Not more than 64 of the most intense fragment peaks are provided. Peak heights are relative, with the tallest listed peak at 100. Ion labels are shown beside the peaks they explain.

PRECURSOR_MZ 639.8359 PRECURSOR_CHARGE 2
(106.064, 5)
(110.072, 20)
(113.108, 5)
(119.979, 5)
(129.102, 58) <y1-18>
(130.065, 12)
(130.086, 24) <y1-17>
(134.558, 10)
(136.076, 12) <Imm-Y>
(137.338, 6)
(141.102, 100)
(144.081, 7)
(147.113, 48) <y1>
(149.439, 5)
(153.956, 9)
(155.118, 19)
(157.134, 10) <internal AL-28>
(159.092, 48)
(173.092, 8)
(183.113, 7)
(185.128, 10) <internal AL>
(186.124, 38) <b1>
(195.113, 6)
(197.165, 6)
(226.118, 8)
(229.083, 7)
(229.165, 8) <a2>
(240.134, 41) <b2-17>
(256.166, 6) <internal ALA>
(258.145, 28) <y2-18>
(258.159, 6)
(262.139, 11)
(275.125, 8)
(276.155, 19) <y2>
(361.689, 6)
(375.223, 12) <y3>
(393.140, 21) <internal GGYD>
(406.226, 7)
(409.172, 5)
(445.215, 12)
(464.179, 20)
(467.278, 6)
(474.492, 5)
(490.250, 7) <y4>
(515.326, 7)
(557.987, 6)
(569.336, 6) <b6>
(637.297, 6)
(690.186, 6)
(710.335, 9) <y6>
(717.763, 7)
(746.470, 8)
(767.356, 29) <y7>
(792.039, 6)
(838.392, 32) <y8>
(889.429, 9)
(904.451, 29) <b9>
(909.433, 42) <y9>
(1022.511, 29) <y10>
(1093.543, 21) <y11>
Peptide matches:
* [Carbamidomethyl]-KALAAGGYDVEK (0.75)
* K[Carbamidomethyl]ALAAGGYDVEK (0.15)
Same sequence; the site is what is uncertain.
Observed mass: 1277.657 Da

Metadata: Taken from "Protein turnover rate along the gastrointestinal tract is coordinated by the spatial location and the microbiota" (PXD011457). Organism(s): Mus musculus. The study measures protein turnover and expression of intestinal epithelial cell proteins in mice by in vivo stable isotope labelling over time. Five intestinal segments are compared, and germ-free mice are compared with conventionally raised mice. Recorded for this sample: fraction: SAX fraction pH 3. The protein sample was treated with trypsin for digestion. Fragmentation | HCD.